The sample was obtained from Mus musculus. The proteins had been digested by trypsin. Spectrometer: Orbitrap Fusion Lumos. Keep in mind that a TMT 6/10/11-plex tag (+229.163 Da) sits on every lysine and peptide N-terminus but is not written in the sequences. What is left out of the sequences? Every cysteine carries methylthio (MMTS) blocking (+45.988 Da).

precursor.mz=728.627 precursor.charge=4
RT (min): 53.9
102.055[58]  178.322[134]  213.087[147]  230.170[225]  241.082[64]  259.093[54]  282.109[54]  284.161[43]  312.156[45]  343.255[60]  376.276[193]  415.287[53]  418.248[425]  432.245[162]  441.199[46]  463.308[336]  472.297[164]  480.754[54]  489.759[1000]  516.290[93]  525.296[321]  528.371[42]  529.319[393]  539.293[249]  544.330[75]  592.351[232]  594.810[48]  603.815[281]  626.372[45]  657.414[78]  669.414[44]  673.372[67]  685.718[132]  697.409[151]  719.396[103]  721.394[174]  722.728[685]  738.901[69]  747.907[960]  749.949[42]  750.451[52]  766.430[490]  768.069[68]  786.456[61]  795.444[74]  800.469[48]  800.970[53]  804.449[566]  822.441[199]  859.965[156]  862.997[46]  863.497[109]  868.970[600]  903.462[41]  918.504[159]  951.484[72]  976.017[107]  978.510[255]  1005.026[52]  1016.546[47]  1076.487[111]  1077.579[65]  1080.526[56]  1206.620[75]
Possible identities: {"LEGPAS(ph)PDVELGKEETEESK": "firm"}
Theoretical neutral mass: 2910.4720 Da
Share of listed intensity explained: 61%
Cleavages seen: 18 of 19
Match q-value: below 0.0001
Residues the ladder does not order: S6-P7
Peaks accounted for: imm(E) = 102.055; internal PD = 213.087; whole tag = 230.170; internal EE-H2O = 241.082; internal EE = 259.093; internal PDV = 312.156; b1+ = 343.255; y1+ = 376.276; internal GK = 415.287; internal PDVE = 441.199; y2+ = 463.308; b2+ = 472.297; internal LGK = 528.371; b3+ = 529.319; internal GKE = 544.330; y3+ = 592.351; b4+ = 626.372; internal ELGK = 657.414; a5+ = 669.414; internal GKEE = 673.372; b5+ = 697.409; y8++ = 719.396; y4+ = 721.394; y9-H2O++ = 738.901; y9++ = 747.907; b6-H3PO4+ = 766.430; y10-H2O++ = 795.444; y10++ = 804.449; y5+ = 822.441; y11-H2O++ = 859.965; y11++ = 868.970; y12++ = 918.504; y6+ = 951.484; y13++ = 976.017; b8-H3PO4+ = 978.510; b8+ = 1076.487; b9-H3PO4+ = 1077.579; y7+ = 1080.526; b10-H3PO4+ = 1206.620